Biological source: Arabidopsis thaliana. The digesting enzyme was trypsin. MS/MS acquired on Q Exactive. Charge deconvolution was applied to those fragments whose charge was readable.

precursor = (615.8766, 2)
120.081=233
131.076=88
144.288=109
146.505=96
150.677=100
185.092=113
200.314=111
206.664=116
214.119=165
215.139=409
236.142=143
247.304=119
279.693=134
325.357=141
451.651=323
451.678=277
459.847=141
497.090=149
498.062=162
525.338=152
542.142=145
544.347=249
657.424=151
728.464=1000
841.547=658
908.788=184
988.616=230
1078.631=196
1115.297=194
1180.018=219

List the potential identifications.
ELFLAIANVLK (prob. 0.99)

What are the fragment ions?
Imm-F 120.081
int(NV) 214.119
a2+ 215.139
y5+ 544.347
y6+ 657.424
y7+ 728.464
y8+ 841.547
y9+ 988.616

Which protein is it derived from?
Eukaryotic translation initiation factor 3 subunit M (F14P3.15, Q8W4A0), residues 178 to 188; the same sequence is also encoded elsewhere (other genes: 2).

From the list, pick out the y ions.
y5, y6, y7, y8 and y9.